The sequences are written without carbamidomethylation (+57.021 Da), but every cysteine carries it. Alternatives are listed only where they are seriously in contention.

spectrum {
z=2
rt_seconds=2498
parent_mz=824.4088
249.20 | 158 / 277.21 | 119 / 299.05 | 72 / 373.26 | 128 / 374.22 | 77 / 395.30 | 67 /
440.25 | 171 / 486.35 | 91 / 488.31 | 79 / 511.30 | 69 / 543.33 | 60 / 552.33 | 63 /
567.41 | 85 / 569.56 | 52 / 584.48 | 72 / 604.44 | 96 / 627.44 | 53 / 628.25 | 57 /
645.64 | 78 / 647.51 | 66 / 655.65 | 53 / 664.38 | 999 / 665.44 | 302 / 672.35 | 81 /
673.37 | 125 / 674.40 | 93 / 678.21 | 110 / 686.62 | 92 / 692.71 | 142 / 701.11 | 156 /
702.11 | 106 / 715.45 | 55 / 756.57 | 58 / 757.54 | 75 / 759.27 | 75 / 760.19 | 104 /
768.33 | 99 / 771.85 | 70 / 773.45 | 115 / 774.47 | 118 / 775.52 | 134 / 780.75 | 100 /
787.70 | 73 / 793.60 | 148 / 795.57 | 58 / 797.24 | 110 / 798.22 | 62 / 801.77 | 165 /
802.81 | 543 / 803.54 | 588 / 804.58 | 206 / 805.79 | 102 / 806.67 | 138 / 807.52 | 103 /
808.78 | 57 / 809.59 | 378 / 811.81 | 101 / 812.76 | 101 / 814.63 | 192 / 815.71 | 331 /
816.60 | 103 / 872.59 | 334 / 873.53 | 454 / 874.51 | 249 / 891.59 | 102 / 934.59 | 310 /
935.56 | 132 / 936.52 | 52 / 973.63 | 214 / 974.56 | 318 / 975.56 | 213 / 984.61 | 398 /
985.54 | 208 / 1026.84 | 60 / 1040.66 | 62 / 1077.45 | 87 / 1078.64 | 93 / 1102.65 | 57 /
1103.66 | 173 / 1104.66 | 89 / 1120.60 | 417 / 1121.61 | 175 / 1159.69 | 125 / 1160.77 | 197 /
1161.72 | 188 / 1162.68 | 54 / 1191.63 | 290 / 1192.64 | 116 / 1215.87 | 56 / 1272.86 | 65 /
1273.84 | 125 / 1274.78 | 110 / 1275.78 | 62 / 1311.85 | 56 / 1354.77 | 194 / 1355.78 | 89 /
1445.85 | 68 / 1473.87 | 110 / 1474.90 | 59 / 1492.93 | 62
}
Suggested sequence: IYYAWMRPGSFTR (99%)
Modified residues: none; Chemical formula: C78H110N20O18S; Theoretical neutral mass: 1646.8028 Da; Error: +0.2 ppm; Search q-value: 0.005; Protein: Small ribosomal subunit protein uS5 C-terminal domain-containing protein (Tb10.70.0530, Q38AX6); Order taken from the database: I1-Y2, W5-R7, G9-T12
Assigned peaks:
664.38,y6
1120.60,b9-H2O or y9-NH3
984.61,b7
815.71,prec-H2O(2+)
665.44,y6+i
1191.63,y10-NH3
985.54,b7+i
1354.77,b11-H2O or y11-NH3
440.25,b3
249.20,a2
277.21,b2
1192.64,y10-NH3+i
1473.87,b12
686.62,y11(2+)
567.41,y5
511.30,b4
1474.90,b12+i
569.56,y9(2+)

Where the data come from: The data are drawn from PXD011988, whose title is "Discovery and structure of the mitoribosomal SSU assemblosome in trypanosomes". The sample derives from Trypanosoma brucei brucei TREU927. Sample conditions: strain: TREU927; material: affinity-purified mitoribosomal small subunit assembly intermediate. The digesting enzyme was trypsin. The mass spectrometer used for acquisition was LTQ Orbitrap Elite. Fragments were measured at unit resolution, so match them within 0.5 m/z.